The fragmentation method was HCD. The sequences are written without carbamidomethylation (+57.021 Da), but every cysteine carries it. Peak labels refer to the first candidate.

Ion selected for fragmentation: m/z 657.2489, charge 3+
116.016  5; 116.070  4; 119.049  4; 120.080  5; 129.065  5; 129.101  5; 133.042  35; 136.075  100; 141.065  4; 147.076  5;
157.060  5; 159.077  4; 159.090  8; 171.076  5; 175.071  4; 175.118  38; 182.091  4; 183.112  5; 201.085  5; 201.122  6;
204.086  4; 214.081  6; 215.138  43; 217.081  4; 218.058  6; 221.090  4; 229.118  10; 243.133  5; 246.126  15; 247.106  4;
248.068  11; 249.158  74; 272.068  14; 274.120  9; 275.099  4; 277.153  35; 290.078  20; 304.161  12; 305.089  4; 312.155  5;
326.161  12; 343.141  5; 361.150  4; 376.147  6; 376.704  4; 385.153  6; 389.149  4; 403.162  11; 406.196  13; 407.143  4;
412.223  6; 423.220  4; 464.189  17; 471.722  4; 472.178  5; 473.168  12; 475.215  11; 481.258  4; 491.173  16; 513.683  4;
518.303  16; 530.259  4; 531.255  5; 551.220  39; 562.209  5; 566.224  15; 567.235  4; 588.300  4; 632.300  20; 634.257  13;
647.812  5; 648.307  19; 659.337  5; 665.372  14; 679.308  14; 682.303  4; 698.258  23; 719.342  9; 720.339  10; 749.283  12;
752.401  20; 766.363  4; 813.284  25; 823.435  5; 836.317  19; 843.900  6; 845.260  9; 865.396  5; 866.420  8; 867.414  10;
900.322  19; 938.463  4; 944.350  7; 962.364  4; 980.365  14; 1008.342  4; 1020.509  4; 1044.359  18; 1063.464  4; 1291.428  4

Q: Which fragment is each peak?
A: 133.042 [imm C(cam)]; 136.075 [imm Y]; 147.076 [internal SS-CO]; 157.060 [internal SS-H2O]; 175.071 [internal SS]; 175.118 [y(1)]; 183.112 [internal IS-H2O]; 201.122 [internal IS]; 215.138 [internal LE-CO]; 218.058 [internal CG]; 243.133 [internal LE]; 246.126 [internal CI-CO]; 248.068 [internal SC]; 249.158 [a(2)]; 272.068 [internal EC-H2O]; 274.120 [internal CI]; 277.153 [b(2)]; 290.078 [internal EC]; 304.161 [y(2)]; 305.089 [internal SCG]; 343.141 [internal CIS-H2O]; 361.150 [internal CIS]; 385.153 [internal LEC-H2O]; 403.162 [internal LEC]; 406.196 [b(3)]; 407.143 [y(6)++]; 464.189 [y(3)]; 513.683 [y(9)-H2O++]; 551.220 [y(4)]; 566.224 [b(4)]; 634.257 [y(5)-CH4SO]; 679.308 [b(5)]; 698.258 [y(5)]; 749.283 [y(6)-CH4SO]; 813.284 [y(6)]; 836.317 [y(7)-CH4SO]; 900.322 [y(7)]; 980.365 [y(9)-CH4SO]; 1044.359 [y(9)]; 1291.428 [y(11)]

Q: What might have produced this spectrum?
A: YLECISCGSSDM[+15.9949]SCER
Conf.: 99%
Alternatives: nothing close